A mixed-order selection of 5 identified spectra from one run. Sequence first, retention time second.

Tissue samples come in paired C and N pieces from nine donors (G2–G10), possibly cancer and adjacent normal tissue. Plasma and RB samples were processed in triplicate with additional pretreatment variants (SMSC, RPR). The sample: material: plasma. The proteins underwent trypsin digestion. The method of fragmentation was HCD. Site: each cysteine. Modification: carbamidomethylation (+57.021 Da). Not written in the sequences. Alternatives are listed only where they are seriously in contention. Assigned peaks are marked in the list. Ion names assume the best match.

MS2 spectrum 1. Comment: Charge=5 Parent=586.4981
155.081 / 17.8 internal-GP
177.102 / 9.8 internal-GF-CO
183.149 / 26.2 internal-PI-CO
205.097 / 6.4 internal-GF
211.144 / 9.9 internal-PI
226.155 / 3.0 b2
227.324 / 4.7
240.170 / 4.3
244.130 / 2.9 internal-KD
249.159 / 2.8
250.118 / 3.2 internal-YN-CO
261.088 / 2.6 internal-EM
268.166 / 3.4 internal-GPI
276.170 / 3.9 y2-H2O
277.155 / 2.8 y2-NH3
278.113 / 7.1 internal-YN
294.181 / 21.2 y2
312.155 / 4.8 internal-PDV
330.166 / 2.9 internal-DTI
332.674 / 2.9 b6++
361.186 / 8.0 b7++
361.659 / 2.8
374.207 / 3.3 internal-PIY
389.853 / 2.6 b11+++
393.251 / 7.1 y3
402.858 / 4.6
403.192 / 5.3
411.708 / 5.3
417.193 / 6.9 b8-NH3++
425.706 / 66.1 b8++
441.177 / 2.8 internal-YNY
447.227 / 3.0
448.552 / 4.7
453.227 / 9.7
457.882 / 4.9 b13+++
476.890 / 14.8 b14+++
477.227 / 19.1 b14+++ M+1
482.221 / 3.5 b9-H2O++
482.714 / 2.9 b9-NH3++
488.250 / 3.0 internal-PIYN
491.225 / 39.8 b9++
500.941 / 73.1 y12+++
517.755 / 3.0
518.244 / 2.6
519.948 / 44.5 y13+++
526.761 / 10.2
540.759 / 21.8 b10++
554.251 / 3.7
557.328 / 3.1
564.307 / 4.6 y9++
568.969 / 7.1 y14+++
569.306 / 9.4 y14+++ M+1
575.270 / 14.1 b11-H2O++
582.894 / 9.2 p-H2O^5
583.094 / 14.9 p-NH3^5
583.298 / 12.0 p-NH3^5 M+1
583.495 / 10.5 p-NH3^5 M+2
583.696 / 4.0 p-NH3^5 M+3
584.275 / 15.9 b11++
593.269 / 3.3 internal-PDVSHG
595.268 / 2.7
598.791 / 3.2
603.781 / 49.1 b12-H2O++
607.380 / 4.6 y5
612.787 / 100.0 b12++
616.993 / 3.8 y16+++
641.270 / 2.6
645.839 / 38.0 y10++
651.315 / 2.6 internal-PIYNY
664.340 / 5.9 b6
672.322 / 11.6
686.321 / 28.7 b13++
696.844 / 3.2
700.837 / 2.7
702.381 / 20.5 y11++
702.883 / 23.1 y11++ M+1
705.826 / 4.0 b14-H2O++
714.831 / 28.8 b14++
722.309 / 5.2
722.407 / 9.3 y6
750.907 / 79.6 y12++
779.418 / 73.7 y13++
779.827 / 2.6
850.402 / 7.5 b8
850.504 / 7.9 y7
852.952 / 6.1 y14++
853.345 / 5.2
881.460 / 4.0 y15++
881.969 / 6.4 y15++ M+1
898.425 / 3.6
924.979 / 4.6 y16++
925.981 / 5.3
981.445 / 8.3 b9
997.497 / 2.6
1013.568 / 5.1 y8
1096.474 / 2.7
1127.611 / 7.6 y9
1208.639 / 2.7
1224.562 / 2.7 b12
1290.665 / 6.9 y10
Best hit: KPDVSHGEMVSGFGPIYNYKDTIVFK - firm
tR = 34.2 min

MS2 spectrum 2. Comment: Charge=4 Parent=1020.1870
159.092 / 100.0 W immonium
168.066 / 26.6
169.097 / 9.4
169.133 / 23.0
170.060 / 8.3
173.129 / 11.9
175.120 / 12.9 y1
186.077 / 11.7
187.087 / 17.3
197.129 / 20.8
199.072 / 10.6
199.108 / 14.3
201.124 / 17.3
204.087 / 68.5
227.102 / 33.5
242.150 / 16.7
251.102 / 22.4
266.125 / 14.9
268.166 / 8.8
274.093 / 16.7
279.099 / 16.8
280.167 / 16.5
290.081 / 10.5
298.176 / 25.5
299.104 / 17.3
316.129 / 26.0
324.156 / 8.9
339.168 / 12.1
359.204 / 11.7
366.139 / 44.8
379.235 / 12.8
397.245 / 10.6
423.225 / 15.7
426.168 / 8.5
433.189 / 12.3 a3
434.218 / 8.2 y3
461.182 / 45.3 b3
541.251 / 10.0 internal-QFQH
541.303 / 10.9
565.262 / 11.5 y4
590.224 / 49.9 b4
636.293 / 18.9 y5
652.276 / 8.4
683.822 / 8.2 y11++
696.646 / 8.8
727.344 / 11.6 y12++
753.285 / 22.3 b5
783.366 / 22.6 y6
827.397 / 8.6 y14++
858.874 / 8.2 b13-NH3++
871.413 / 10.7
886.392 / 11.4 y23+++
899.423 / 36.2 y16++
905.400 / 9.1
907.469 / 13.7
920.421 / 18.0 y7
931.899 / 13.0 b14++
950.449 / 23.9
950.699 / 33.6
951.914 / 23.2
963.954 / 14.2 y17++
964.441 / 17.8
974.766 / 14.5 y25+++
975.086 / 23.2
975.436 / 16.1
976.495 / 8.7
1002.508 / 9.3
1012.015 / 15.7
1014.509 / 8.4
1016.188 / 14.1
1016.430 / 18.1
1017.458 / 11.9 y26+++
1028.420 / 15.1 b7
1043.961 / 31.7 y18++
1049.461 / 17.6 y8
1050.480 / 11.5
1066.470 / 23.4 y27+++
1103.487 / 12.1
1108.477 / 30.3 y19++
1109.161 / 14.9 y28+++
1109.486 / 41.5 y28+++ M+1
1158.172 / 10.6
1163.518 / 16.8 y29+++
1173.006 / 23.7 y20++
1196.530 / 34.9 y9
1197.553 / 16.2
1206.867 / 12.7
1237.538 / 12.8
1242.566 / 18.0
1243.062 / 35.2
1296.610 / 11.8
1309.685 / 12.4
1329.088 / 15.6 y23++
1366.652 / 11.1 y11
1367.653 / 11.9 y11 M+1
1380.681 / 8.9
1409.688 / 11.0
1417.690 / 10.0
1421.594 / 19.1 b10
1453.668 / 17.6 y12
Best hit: (-17.03)-QYWEYQFQHQPSQEECEGSSLSAVFEHFAMMQR - firm
tR = 45.3 min

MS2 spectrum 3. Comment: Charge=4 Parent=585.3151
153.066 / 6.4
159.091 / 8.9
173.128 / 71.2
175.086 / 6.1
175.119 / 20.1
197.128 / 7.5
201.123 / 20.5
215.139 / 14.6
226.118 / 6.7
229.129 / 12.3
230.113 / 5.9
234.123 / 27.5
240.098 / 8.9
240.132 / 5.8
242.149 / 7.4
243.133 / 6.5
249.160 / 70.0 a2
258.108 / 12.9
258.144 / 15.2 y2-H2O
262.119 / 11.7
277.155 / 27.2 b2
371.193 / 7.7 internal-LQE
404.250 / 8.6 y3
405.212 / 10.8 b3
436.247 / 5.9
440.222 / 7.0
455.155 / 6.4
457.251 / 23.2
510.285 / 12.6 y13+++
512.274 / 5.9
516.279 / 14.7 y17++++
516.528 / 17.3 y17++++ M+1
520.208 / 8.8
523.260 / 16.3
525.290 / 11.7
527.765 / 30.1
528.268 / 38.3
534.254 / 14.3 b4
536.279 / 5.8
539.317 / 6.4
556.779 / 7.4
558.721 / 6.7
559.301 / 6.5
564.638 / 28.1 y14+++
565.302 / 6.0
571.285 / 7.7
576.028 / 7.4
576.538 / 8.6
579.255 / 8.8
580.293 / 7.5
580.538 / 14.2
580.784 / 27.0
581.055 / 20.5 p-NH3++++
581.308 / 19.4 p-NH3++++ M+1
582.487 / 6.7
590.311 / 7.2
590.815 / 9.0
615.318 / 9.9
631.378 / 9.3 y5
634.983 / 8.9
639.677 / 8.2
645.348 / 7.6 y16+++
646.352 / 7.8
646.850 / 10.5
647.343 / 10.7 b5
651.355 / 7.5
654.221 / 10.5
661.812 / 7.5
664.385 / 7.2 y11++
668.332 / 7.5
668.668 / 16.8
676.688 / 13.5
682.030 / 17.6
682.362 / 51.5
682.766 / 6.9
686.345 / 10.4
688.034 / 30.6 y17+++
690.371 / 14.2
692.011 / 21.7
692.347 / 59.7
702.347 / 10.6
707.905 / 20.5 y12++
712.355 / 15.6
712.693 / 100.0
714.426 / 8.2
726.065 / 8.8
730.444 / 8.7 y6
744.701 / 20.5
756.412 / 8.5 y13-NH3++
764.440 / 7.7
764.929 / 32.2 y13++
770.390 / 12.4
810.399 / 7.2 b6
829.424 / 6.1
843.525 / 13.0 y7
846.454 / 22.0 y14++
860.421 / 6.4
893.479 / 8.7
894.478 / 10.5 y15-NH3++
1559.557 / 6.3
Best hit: YLQEIYNSNNQKIVNLKEK - firm
tR = 27.1 min

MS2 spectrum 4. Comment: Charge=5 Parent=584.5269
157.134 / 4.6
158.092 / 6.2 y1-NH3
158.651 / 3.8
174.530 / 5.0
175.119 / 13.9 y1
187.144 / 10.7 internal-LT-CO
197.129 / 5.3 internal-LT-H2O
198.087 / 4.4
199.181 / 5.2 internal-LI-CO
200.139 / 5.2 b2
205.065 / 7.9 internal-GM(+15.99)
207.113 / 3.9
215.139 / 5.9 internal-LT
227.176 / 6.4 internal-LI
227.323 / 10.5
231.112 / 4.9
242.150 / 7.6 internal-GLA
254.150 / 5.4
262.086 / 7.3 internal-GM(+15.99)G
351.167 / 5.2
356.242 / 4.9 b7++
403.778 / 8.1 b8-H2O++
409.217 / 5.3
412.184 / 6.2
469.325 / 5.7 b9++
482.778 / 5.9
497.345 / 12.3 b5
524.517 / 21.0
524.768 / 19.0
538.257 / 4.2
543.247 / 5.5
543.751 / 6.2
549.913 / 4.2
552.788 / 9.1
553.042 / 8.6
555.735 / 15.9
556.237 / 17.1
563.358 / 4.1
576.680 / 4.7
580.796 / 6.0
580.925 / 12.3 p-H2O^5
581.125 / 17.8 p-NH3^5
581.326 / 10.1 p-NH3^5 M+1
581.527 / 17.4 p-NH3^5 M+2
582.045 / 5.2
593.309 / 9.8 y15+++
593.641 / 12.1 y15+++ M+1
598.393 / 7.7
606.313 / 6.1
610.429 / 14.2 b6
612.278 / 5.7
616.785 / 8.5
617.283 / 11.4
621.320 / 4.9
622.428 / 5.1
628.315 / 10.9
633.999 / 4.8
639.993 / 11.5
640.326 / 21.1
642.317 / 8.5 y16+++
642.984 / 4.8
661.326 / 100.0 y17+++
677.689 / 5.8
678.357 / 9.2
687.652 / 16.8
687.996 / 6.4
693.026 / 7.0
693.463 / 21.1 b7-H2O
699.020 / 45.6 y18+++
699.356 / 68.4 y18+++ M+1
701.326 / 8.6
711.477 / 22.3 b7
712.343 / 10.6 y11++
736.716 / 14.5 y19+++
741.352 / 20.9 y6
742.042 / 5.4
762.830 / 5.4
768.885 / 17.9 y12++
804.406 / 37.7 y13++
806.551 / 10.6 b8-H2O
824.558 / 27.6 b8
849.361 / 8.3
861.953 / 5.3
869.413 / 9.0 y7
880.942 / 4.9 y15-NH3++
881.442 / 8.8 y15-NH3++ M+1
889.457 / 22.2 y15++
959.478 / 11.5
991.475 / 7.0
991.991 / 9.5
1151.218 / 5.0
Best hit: AKLIALTLLGM(+15.99)GLALFRNHQSSYQTR - firm
tR = 44.2 min

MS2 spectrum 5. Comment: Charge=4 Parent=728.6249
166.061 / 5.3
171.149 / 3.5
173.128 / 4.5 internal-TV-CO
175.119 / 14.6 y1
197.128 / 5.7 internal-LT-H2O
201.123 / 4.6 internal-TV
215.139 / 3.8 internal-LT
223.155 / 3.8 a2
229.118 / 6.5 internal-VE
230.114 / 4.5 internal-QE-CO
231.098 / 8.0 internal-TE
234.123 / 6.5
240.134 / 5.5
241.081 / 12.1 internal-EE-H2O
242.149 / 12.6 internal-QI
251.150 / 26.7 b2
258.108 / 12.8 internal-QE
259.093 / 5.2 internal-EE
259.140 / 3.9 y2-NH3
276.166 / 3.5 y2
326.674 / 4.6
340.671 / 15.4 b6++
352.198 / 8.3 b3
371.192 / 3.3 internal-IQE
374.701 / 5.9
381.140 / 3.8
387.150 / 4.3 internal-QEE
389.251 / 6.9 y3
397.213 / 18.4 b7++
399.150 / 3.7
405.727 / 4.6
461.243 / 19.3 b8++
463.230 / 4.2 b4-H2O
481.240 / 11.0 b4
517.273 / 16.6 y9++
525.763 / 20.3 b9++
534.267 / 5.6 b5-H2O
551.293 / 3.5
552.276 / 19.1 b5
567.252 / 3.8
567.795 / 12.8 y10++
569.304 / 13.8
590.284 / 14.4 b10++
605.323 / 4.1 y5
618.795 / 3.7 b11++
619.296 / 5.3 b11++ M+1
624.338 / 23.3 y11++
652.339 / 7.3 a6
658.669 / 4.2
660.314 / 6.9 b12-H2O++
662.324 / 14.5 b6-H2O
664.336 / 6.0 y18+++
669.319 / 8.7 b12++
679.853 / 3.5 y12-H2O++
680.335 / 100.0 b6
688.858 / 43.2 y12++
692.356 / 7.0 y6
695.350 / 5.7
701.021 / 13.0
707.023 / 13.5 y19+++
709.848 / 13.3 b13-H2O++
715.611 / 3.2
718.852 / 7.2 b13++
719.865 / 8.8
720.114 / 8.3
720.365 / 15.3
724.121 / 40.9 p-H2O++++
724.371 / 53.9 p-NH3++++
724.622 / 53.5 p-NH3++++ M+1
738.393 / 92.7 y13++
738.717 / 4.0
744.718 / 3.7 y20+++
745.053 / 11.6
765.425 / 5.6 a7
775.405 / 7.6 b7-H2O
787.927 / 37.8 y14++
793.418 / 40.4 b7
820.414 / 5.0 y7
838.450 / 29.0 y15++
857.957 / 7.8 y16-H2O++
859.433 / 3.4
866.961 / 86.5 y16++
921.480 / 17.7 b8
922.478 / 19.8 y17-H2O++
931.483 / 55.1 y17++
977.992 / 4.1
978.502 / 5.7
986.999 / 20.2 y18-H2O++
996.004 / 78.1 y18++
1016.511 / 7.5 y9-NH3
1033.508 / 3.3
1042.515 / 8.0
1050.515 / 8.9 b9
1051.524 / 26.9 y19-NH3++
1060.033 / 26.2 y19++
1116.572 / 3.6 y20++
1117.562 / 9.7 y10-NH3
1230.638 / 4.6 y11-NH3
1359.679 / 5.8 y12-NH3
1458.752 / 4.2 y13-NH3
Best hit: LHTEAQIQEEGTVVELTGRQSSEITR - firm
tR = 28.8 min